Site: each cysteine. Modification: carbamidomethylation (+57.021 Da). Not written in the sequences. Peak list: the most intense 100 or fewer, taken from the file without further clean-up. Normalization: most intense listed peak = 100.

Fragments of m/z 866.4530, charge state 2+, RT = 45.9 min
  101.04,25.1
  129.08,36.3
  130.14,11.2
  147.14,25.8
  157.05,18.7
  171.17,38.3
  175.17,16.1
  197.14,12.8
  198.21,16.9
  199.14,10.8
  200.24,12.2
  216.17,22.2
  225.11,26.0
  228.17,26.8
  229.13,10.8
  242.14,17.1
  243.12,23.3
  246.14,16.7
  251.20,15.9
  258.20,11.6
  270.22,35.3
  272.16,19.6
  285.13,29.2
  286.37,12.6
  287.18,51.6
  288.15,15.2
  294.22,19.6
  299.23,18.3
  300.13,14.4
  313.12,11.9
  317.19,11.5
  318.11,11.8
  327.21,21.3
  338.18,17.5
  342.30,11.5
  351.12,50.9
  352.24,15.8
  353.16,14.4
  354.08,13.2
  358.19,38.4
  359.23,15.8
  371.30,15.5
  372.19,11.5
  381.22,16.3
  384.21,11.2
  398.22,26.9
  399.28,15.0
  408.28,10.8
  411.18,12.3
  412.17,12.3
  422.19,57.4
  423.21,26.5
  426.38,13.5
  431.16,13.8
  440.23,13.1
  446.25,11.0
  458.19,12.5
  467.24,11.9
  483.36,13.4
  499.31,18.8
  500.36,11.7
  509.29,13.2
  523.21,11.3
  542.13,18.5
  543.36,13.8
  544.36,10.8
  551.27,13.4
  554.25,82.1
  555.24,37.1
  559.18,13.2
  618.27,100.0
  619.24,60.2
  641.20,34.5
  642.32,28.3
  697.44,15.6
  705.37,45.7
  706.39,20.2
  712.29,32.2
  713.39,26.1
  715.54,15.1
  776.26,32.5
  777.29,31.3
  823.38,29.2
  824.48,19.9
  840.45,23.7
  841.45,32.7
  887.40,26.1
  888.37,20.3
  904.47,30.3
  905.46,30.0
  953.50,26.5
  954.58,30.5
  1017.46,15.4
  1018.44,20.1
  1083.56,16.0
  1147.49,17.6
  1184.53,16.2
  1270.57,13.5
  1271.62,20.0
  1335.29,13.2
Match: LGVQSTEIQASPVAGM[Oxidation]K (very high, 99%)
PTMs: oxidation on M16
Elemental formula: C73H126N20O26S
Matched intensity: 29%
Cleavages seen: 12 of 16
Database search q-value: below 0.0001
Observed mass: 1730.891 Da
Order not fixed by the main ion series: L1-G2, S5-E7, P12-V13
Fragment matches: y1-H2O 129.08; y1 147.14; b2 171.17; a3 242.14; b3 270.22; y2 294.22; y3 351.12; y3 13C 352.24; b4-NH3 381.22; b4 398.22; y4 422.19; b5-H2O 467.24; y10++ 509.29; y6 618.27; b7-H2O 697.44; y7 705.37; y7 13C 706.39; y8 776.26; y9-NH3 887.40; y9 904.47; y10 1017.46

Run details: The sample analysed here came from Salmonella phage SPN3US. Experimental condition: material: cells; medium: M9CA medium with glucose. The protease here was trypsin. Acquisition instrument: Orbitrap Fusion Lumos. MS2 resolution: low (0.5 m/z tolerance).